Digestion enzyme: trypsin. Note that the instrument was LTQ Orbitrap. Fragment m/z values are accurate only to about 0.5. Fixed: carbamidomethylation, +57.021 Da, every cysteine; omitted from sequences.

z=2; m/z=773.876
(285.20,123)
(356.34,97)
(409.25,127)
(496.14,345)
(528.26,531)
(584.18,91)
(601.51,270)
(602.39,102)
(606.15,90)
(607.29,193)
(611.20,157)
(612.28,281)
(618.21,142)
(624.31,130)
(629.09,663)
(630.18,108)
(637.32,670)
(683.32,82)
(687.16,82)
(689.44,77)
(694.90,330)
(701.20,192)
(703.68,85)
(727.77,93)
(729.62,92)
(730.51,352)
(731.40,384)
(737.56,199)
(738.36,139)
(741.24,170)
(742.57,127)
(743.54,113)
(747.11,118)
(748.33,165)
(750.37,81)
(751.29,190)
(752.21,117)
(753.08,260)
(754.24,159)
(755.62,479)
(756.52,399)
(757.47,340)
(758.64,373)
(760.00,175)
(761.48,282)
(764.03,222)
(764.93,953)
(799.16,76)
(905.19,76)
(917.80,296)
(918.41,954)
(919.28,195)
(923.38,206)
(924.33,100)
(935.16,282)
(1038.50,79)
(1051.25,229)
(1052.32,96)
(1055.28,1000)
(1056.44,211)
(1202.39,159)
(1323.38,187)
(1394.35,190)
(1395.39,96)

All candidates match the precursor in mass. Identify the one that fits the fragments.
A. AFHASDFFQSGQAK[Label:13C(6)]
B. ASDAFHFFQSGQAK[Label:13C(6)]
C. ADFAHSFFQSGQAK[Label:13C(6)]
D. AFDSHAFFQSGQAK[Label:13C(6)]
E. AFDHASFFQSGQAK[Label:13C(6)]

Answer: B, ASDAFHFFQSGQAK[Label:13C(6)].

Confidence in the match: 99%
Peak labels:
y(4) 409.25
y(5) 496.14
y(6) 624.31
y(8) 918.41
y(9) 1055.28
y(9)^2 528.26
y(10) 1202.39
y(11)^2 637.32
y(12)^2 694.90
b(6) 629.09
b(8) 923.38
b(9) 1051.25
b(12) 1323.38
b(13) 1394.35
y(6)-18 606.15
y(9)-17 1038.50
b(6)-18 611.20
b(8)-18 905.19
prec-18^2 764.93
b(6)+i 630.18
y(8)+i 919.28
b(8)+i 924.33
b(9)+i 1052.32
y(9)+i 1056.44
b(13)+i 1395.39